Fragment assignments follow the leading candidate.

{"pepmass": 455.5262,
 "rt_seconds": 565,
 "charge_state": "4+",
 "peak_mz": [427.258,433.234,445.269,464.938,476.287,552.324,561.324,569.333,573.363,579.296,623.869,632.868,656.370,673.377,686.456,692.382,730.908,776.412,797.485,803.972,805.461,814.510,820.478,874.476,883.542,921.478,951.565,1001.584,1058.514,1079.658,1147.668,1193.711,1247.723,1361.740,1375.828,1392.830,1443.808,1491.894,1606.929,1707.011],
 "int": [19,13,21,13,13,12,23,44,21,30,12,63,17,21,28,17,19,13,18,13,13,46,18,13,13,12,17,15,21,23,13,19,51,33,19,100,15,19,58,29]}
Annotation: [(445.269, "y(4)"), (573.363, "y(5) +K"), (686.456, "y(6) +I"), (814.510, "y(7) +Q"), (951.565, "y(8) +H"), (476.287, "y(8) 2+"), (1079.658, "y(9) +K"), (1193.711, "y(10) +N"), (632.868, "y(11) 2+ +A"), (1392.830, "y(12) +K"), (464.938, "y(12) 3+"), (1491.894, "y(13) +V"), (1606.929, "y(14) +D"), (803.972, "y(14) 2+"), (569.333, "y(15) 3+ +V"), (427.258, "b(4)"), (623.869, "b(11) 2+"), (797.485, "y(7)-NH3"), (1247.723, "y(11)-NH3"), (1375.828, "y(12)-NH3")]
Rank 1: IVDVKANKHQIKQAVK (0.99)
Elemental formula: C81H143N25O22 | Theoretical neutral mass: 1818.0840 Da | Taxon: Homo sapiens

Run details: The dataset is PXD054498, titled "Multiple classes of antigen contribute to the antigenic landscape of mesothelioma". Species of origin: Homo sapiens. Sample details: material: pleural effusion cells; clinical group: epithelioid malignant pleural mesothelioma; extract: HLA class I peptides (W6/32 immunoprecipitation). These are peptides measured without any protease digest. The spectra were recorded on Bruker Daltonics timsTOF series.